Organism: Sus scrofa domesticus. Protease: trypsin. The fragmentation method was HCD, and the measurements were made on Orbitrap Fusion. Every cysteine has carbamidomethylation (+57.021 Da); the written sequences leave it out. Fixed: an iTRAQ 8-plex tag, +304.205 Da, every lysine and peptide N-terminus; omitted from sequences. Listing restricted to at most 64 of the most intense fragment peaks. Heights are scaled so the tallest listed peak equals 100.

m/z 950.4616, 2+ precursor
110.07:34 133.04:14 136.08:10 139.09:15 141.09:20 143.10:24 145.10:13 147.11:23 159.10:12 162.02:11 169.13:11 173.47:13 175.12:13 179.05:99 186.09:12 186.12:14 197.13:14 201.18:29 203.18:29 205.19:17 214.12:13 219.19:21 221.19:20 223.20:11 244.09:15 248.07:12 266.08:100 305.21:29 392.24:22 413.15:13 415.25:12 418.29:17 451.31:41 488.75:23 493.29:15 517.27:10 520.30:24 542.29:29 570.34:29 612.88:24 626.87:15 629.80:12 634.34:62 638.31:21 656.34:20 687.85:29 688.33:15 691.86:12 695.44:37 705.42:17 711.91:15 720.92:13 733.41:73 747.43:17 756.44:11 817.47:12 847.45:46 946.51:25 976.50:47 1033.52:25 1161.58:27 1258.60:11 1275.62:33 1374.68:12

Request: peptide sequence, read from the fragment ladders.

With a charge of 2+, the precursor at m/z 950.4616 amounts to 1898.909 Da as a neutral molecule.

y ladder, starting at 19.018 for water plus a proton, read from the C-terminus:
y1 179.05: +160.03 = C(+57.02)
y2 266.08: +87.03 = S
y3 413.15: +147.07 = F
The last y ion falls 1486.77 short of MH+, which corresponds to residues not identified by this step

We read the b series from the N-terminus, starting from a proton (1.007):
b1 392.24: +391.23 = S with the terminal +304.21
b2 520.30: +128.06 = Q
b3 634.34: +114.04 = N
b4 733.41: +99.07 = V
b5 847.45: +114.04 = N
b6 976.50: +129.05 = E
b7 1033.52: +57.02 = G
b8 1161.58: +128.06 = Q
b9 1275.62: +114.04 = N
b10 1374.68: +99.06 = V

From b 1374.68, y 413.15 and the neutral mass: 113.09 = L/I

Spectrum assigned to SQNVNEGQNVLFSC (calc. 1898.910 Da). These steps cannot tell L from I.

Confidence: 99%
Peak identities: [(179.05, "y1"), (266.08, "y2"), (413.15, "y3"), (392.24, "b1"), (520.30, "b2"), (634.34, "b3"), (733.41, "b4"), (847.45, "b5"), (976.50, "b6"), (1033.52, "b7"), (1161.58, "b8"), (1275.62, "b9"), (1374.68, "b10"), (248.07, "y2-H2O"), (1258.60, "b9-NH3"), (705.42, "a4"), (133.04, "imm. C(cam)")]